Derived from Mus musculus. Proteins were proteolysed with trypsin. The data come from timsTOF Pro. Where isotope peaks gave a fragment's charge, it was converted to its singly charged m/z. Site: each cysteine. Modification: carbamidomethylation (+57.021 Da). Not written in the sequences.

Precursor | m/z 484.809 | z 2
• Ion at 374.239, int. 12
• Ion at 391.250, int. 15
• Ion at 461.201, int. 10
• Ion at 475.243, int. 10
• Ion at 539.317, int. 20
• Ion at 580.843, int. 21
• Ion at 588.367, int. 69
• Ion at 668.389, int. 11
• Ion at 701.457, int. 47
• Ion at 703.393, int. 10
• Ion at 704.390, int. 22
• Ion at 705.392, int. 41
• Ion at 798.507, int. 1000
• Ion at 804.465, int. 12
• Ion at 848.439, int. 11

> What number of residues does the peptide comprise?
Length: 8 residues.

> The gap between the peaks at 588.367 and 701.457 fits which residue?
Here the gap is 113.090, a match for leucine or isoleucine (L/I) with its residue mass of 113.084.

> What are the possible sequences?
GIPLK(hib)NIK, 0.90

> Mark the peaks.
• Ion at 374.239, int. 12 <y3>
• Ion at 391.250, int. 15 <y6-NH3++>
• Ion at 461.201, int. 10 <?>
• Ion at 475.243, int. 10 <?>
• Ion at 539.317, int. 20 <int PLK(hib)N>
• Ion at 580.843, int. 21 <?>
• Ion at 588.367, int. 69 <y4>
• Ion at 668.389, int. 11 <?>
• Ion at 701.457, int. 47 <y5>
• Ion at 703.393, int. 10 <?>
• Ion at 704.390, int. 22 <?>
• Ion at 705.392, int. 41 <?>
• Ion at 798.507, int. 1000 <y6>
• Ion at 804.465, int. 12 <?>
• Ion at 848.439, int. 11 <?>

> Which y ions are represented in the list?
y3, y4, y5 and y6.